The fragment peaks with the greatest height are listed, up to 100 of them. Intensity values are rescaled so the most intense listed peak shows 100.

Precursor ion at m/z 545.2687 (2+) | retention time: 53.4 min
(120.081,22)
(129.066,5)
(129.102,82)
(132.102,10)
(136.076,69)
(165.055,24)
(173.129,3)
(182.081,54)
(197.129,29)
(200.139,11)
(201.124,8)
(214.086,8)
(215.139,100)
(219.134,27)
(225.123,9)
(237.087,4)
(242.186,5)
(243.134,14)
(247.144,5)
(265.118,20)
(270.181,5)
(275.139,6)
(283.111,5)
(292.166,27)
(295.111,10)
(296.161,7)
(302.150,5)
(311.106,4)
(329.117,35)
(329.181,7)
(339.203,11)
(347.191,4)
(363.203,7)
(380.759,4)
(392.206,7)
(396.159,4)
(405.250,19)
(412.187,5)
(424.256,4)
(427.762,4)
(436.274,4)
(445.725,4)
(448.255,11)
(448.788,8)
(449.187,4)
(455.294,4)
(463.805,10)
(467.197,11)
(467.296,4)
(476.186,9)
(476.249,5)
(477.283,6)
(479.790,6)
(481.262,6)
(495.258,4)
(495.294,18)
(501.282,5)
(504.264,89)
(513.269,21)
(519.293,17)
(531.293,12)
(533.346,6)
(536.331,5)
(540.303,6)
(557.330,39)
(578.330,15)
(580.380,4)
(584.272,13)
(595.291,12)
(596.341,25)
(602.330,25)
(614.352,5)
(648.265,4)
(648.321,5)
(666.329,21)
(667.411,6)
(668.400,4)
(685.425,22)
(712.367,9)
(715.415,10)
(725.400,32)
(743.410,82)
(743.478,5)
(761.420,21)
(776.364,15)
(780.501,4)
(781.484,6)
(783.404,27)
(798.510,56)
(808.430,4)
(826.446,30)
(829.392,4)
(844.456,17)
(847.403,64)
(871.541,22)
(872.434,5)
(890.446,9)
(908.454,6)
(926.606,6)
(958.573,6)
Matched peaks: 120.081: immonium F; 136.076: immonium Y; 182.081: y(1); 215.139: a(2); 225.123: b(2)-18; 243.134: b(2); 265.118: y(2)-64; 296.161: b(3)-18; 311.106: y(2)-18; 329.117: y(2); 396.159: int TFM(ox); 412.187: y(3)-64; 424.256: b(4)-18; 445.725: b(8)-18^2+; 448.255: int KATF; 467.197: int ATFM(ox); 476.186: y(3); 495.294: b(5)-18; 513.269: precursor-64^2+; 584.272: y(5)-64; 596.341: b(6)-18; 614.352: b(6); 648.265: y(5); 712.367: y(6)-64; 743.410: b(7)-18; 761.420: b(7); 776.364: y(6); 783.404: y(7)-64; 829.392: y(7)-18; 844.456: b(8)-64; 847.403: y(7); 890.446: b(8)-18; 908.454: b(8)
Suggested sequence: EIAKATFM(ox)Y - 99%
Modified residues: oxidation on M8
Formula: C50H76N10O15S
Precursor error: +1.5 ppm
Intensity explained: 45%
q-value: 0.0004

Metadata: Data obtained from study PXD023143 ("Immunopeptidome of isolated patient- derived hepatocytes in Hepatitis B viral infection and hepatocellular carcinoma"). Species: Homo sapiens. Sample conditions: extract: HLA-I bound peptides (immunoprecipitation). Take into account that no protease digestion was applied to these peptides. Data were collected with HCD fragmentation on Orbitrap Fusion Lumos.